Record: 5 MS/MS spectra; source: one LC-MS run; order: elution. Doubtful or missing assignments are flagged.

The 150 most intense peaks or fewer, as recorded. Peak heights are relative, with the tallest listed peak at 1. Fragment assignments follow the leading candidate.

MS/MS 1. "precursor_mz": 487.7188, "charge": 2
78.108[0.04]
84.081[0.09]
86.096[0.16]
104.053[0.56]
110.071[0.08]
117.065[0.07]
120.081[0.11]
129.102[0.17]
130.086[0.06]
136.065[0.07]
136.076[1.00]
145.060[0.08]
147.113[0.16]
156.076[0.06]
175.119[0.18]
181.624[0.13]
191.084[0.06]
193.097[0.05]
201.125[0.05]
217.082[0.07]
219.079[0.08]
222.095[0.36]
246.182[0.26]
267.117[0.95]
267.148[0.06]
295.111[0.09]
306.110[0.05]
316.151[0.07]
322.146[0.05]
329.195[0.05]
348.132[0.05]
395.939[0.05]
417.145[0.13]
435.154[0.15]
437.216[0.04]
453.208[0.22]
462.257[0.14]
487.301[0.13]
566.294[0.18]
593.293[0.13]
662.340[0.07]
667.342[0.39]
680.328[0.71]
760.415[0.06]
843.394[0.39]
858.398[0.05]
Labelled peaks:
y(1)	147.113
y(2)	246.182
y(4)	462.257
y(5)	593.293
y(6)	680.328
y(7)	843.394
b(2)	295.111
y(1)-H2O	129.102
y(1)-NH3	130.086
a(2)	267.117
internal-SM-CO	191.084
internal-SE	217.082
internal-SM	219.079
internal-SMS	306.110
internal-SEV	316.151
internal-SMSE	435.154
imm K-NH3	84.081
imm M	104.053
imm Y	136.076
First choice: MYSMSEVK - 99%
Precursor error: -1.9 ppm; Intensity explained: 64%

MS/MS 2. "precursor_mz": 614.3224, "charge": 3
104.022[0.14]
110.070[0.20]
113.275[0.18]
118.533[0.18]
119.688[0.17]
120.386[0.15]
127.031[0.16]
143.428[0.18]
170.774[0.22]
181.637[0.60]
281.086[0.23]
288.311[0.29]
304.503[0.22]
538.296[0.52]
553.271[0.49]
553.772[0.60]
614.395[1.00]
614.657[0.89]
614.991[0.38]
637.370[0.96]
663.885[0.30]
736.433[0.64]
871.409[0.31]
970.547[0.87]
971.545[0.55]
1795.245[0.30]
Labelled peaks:
y(4)	538.296
y(5)	637.370
y(6)	736.433
y(8)	970.547
y(11)^2+	663.885
b(9)	871.409
b(11)^2+	553.271
imm H	110.070
b(11)^2+ iso1	553.772
y(8) iso1	971.545
First choice: GGVGDEKEVPHVVYISR - 90%
Precursor error: -1.4 ppm; Intensity explained: 51%

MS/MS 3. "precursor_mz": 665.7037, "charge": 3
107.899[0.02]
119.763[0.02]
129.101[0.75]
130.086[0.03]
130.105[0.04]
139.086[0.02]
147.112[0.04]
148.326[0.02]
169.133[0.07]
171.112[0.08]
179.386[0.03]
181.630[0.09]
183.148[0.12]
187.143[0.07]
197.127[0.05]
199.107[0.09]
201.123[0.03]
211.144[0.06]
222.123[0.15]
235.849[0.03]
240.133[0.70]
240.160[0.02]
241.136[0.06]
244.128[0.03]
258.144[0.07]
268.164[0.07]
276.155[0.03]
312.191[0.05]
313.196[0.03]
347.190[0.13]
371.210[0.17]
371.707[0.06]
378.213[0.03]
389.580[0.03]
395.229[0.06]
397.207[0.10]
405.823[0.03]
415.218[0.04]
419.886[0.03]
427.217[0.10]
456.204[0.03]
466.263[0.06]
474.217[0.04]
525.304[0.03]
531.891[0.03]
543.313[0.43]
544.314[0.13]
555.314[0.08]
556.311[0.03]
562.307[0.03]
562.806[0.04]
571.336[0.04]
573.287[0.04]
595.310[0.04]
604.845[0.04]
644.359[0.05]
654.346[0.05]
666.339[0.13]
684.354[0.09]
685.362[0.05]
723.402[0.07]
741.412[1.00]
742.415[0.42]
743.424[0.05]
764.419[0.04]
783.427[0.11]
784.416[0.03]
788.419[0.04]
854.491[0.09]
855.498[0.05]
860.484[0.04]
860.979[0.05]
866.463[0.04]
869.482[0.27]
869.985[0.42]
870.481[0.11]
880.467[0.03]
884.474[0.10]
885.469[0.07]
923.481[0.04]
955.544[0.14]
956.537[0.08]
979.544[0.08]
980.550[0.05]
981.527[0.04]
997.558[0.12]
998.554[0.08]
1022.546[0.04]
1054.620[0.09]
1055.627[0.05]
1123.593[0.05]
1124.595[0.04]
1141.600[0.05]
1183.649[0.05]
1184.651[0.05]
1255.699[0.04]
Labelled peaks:
y(1)	147.112
y(2)	276.155
y(3)	347.190
y(5)	543.313
y(6)	644.359
y(7)	741.412
y(7)^2+	371.210
y(8)	854.491
y(9)	955.544
y(10)	1054.620
y(11)	1183.649
y(14)^2+	764.419
y(16)^2+	869.482
b(2)	258.144
b(6)	684.354
b(10)	1141.600
b(16)^2+	860.484
y(1)-H2O	129.101
y(1)-NH3	130.086
y(5)-H2O	525.304
y(7)-H2O	723.402
y(16)-NH3^2+	860.979
b(2)-H2O	240.133
b(8)-H2O	923.481
b(9)-H2O	1022.546
b(10)-H2O	1123.593
b(10)-H2O^2+	562.307
internal-PV-CO	169.133
internal-VA	171.112
internal-PI-CO	183.148
internal-PV	197.127
internal-PT	199.107
internal-VT	201.123
internal-PI	211.144
internal-DK	244.128
internal-PVA	268.164
internal-PIT	312.191
internal-PTPV	395.229
internal-PVAE	397.207
internal-PITD	427.217
internal-PTPVA	466.263
internal-TDKE	474.217
internal-PITDK	555.314
internal-PTPVAE	595.310
y(1)-H2O iso1	130.105
b(2)-H2O iso1	241.136
y(5) iso1	544.314
b(10)-H2O^2+ iso1	562.806
b(6) iso1	685.362
y(7) iso1	742.415
y(7) iso2	743.424
y(8) iso1	855.498
y(16)^2+ iso1	869.985
y(16)^2+ iso2	870.481
y(10) iso1	1055.627
b(10)-H2O iso1	1124.595
y(11) iso1	1184.651
First choice: EKPITDKEVTIPTPVAEK - 99%
Precursor error: -2.2 ppm; Intensity explained: 78%

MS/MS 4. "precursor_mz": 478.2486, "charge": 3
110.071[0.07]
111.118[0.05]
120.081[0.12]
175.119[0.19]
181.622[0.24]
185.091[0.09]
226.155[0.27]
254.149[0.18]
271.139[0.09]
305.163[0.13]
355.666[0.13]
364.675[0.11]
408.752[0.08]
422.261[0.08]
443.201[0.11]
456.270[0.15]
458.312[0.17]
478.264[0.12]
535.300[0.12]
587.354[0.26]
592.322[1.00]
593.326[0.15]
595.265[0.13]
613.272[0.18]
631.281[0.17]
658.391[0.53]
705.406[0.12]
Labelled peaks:
y(1)	175.119
y(4)	535.300
y(5)	592.322
y(6)	705.406
b(4)	443.201
b(6)	631.281
b(7)^2+	364.675
y(2)-NH3	305.163
b(6)-H2O	613.272
b(7)-H2O^2+	355.666
internal-SP	185.091
internal-GNV	271.139
imm H	110.071
imm F	120.081
y(5) iso1	593.326
First choice: FSHATSPIGNVFR - 99%
Precursor error: -1.3 ppm; Intensity explained: 55%

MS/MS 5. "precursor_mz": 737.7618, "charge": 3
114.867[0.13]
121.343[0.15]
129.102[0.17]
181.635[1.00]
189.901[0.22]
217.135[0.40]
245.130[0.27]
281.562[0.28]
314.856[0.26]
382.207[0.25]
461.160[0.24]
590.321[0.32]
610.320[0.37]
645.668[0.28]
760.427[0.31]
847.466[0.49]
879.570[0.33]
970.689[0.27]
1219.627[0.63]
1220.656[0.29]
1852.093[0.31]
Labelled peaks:
y(6)	590.321
y(8)	760.427
y(9)	847.466
y(12)	1219.627
y(12)^2+	610.320
b(9)	879.570
y(1)-H2O	129.102
First choice: AKVPLSILGLPFQSGIVAGESK - 60%

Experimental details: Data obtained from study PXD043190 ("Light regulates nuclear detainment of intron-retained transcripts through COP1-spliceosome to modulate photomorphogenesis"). The sample was prepared from Arabidopsis thaliana. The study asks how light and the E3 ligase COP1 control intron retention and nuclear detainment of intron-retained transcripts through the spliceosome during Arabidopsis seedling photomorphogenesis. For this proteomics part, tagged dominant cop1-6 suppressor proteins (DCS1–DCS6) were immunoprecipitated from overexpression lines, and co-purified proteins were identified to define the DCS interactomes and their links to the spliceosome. Sample conditions: genotype: DCS3 overexpression (HA tag); treatment: immunoprecipitation bait DCS3 (HA tag). Enzyme: trypsin. The peptide ions were fragmented by HCD; the mass spectrometer was Orbitrap Fusion.